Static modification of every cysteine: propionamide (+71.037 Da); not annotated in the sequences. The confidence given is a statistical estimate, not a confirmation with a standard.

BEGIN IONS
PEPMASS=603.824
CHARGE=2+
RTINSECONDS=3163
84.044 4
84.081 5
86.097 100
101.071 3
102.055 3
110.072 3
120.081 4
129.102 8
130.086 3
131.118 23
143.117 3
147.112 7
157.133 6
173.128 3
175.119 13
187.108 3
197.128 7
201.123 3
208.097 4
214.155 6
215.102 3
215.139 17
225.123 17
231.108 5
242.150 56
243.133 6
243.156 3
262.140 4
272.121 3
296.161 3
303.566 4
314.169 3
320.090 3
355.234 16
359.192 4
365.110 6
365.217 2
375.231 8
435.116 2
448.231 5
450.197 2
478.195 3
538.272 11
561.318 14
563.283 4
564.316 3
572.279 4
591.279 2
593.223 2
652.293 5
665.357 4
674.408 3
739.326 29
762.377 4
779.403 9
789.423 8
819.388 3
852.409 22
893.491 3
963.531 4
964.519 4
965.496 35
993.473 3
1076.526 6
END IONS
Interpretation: IQLISNM[Dioxidation]LDK
Confidence: very likely, 90%
Formula: C51H91N13O18S; Monoisotopic mass: 1205.6326 Da; Intensity explained: 62%; Cleavages seen: 6 of 9; Residues the ladder does not order: I1-Q2, N6-L8
Labelled peaks:
mz,ion
84.04,immonium Q-NH3
84.08,immonium K-NH3
86.10,immonium L/I
101.07,immonium Q
129.10,y1-H2O
130.09,y1-NH3
147.11,y1
173.13,internal-IS-CO
201.12,internal-IS
214.16,a2
225.12,b2-NH3
242.15,b2
262.14,y2
355.23,b3
365.11,internal-SNM[Dioxidation]
478.20,internal-ISNM[Dioxidation]
538.27,y9-H2O(2+)
652.29,y5
739.33,y6
852.41,y7
965.50,y8
1076.53,y9-NH3

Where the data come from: organism=Bos taurus. Conditions of this sample: strain: German Holstein; material: kidney cortex and medulla; medium: total mixed ration, 15% crude protein. Proteins were digested with trypsin. Instrument for these spectra: Q Exactive HF.